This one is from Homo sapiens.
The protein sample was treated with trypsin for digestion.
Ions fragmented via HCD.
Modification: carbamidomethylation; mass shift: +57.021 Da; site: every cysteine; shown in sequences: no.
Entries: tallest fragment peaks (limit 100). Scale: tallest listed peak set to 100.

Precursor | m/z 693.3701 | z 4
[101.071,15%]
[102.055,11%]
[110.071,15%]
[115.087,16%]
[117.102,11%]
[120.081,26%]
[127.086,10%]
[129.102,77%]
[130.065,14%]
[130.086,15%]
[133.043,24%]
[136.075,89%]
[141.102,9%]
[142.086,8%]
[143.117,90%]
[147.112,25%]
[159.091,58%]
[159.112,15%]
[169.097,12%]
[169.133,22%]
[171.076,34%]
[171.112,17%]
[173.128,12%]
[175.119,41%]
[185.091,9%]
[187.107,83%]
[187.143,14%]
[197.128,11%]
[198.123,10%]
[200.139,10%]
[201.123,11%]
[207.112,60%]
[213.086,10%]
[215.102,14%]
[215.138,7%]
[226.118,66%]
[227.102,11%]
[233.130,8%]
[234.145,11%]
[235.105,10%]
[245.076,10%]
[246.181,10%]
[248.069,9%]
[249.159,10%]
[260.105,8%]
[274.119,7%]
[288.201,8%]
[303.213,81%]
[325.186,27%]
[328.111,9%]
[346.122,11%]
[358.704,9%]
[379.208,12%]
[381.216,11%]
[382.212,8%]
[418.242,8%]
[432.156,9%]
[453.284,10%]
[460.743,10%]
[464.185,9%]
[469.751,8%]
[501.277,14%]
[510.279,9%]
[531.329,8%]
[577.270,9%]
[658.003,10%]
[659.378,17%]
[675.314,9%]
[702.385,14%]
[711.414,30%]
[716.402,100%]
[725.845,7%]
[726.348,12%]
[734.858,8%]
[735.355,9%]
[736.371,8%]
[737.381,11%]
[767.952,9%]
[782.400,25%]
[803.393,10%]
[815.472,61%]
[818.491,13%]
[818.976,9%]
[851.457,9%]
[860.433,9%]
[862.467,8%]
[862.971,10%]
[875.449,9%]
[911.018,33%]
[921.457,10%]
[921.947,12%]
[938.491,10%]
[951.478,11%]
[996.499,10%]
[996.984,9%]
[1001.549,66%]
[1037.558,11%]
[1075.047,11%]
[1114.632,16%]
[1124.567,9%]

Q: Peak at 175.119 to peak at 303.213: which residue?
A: The peaks are 128.094 apart, matching lysine (K) with residue mass 128.095.

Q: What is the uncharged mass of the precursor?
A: Evaluating 4 × (m/z − 1.00728) gives 2769.451 Da.

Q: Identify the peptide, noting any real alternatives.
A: GLPQVKPETASVCSTTLWVGQLDKR (secure, 99%)

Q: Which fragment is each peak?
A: y6 716.402; a2 143.117; y2 303.213; y8 1001.549; y7 815.472; immonium W 159.091; y1 175.119; int(PQV) 325.186; y13²⁺ 782.400; immonium C(cam) 133.043; y5 659.378; b2 171.112; y9 1114.632; immonium Q 101.071; y8²⁺ 501.277; y12²⁺ 702.385; immonium E 102.055; int(PQVK) 453.284; y15²⁺ 875.449; y6²⁺ 358.704; y3 418.242; y4 531.329